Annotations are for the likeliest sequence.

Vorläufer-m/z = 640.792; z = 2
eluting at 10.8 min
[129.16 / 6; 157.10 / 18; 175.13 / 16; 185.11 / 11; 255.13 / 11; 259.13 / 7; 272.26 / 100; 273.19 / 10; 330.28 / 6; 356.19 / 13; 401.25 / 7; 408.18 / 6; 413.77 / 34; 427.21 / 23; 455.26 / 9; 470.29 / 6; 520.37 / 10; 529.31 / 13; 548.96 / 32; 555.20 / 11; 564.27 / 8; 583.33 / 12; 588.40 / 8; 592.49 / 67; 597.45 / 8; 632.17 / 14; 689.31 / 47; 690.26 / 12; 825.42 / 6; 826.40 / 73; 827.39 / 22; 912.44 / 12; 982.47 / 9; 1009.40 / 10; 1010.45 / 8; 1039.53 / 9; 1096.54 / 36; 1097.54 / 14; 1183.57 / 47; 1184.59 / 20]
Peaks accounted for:
ion	m/z
y1+	175.13
y2+	272.26
y3+	401.25
y4+	529.31
y5+	689.31
y6+	826.40
y6++	413.77
y8+	982.47
y9+	1039.53
y9++	520.37
y10+	1096.54
y10++	548.96
y11+	1183.57
y11++	592.49
b2+	185.11
b5+	356.19
b6+	455.26
b10+	1009.40
y2-NH3+	255.13
y11-H2O++	583.33
a7+	564.27
a2+ or y1-H2O+	157.10
y5+ 13C	690.26
y6+ 13C	827.39
b10+ 13C	1010.45
y10+ 13C	1097.54
y11+ 13C	1184.59
Hits:
  PSGGGVHC[+57.0215]QEPR	0.99
Modifications: carbamidomethylation on C8
Chemical formula: C51H81N19O18S
Calculated mass: 1279.5728 Da
Matched intensity: 84%
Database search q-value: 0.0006
Neutral mass: 1279.569 Da

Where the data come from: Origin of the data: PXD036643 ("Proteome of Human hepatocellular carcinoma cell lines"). The sample was obtained from Homo sapiens. Proteins were cut into peptides with trypsin. Instrument: Q Exactive HF; fragmentation: HCD. Fragment m/z values are accurate only to about 0.5.